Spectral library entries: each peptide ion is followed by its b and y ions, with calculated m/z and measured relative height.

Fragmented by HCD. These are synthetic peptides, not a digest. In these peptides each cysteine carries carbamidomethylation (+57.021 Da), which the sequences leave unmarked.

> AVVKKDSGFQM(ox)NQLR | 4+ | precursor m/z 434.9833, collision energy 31
```
171.113 | 58 "b2"
175.119 | 72 "y1"
270.181 | 8 "b3"
288.203 | 100 "y2"
321.203 | 3 "b6++"
364.719 | 2 "b7++"
393.229 | 2 "b8++"
403.210 | 5 "b11+++"
416.262 | 51 "y3"
466.764 | 17 "b9++"
530.305 | 57 "y4"
530.793 | 33 "b10++"
604.311 | 6 "b11++"
641.398 | 3 "b6"
661.332 | 9 "b12++"
677.340 | 9 "y5"
785.452 | 3 "b8"
932.520 | 3 "b9"
```

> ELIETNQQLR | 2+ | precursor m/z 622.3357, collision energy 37
```
175.119 | 22 "y1"
243.134 | 54 "b2"
288.203 | 11 "y2"
329.685 | 1 "y5++"
356.218 | 3 "b3"
416.262 | 11 "y3"
485.261 | 1 "b4"
544.320 | 15 "y4"
658.363 | 31 "y5"
759.411 | 80 "y6"
828.410 | 1 "b7"
888.453 | 100 "y7"
1001.537 | 47 "y8"
1114.621 | 1 "y9"
```

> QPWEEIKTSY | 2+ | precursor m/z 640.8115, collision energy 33
```
182.081 | 67 "y1"
226.119 | 2 "b2"
269.113 | 65 "y2"
370.161 | 17 "y3"
412.198 | 4 "b3"
456.235 | 1 "b7++"
498.256 | 100 "y4"
506.759 | 1 "b8++"
528.256 | 4 "y8++"
550.275 | 19 "b9++"
576.782 | 12 "y9++"
611.340 | 38 "y5"
740.383 | 33 "y6"
869.425 | 25 "y7"
911.462 | 1 "b7"
1055.504 | 23 "y8"
1099.542 | 2 "b9"
1152.557 | 2 "y9"
```

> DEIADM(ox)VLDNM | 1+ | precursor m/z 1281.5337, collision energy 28
```
245.077 | 16 "b2"
264.101 | 5 "y2"
358.161 | 30 "b3"
429.198 | 16 "b4"
492.212 | 6 "y4"
544.225 | 34 "b5"
591.281 | 8 "y5"
691.260 | 100 "b6"
790.329 | 98 "b7"
903.413 | 25 "b8"
1018.440 | 13 "b9"
```